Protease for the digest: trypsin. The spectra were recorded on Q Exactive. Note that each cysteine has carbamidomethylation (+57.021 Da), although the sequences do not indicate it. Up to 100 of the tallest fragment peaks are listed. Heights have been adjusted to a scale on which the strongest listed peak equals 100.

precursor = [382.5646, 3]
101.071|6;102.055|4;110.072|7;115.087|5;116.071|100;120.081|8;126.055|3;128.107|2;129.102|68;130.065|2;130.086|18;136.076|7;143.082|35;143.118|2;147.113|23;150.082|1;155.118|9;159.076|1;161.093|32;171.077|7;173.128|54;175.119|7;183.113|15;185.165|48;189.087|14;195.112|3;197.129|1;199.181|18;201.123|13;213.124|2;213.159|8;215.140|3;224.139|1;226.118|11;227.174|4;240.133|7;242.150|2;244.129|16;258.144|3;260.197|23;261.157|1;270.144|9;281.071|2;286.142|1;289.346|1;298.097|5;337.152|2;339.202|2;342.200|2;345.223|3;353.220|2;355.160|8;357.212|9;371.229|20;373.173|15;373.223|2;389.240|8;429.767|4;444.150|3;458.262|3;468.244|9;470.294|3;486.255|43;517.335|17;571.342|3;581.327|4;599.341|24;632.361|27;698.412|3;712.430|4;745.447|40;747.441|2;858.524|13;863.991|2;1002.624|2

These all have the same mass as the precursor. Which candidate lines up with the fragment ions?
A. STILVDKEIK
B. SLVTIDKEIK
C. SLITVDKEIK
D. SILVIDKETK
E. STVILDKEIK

E
b and y ions matched in the spectrum: 6 for A, 8 for B, 6 for C, 2 for D and 10 for E.

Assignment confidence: 0.99
Peaks accounted for: imm(E) at 102.055, y1-18 at 129.102, y1-17 at 130.086, y1 at 147.113, a2 at 161.093, b2-18 at 171.077, b2 at 189.087, y2 at 260.197, b3-18 at 270.144, internal ILD at 342.200, internal DKE-18 at 355.160, internal LDK at 357.212, y3-18 at 371.229, internal DKE at 373.173, y6^2+ at 373.223, y3 at 389.240, y7^2+ at 429.767, y8-18^2+ at 470.294, internal LDKE at 486.255, y4 at 517.335, y5 at 632.361, y6 at 745.447, y7 at 858.524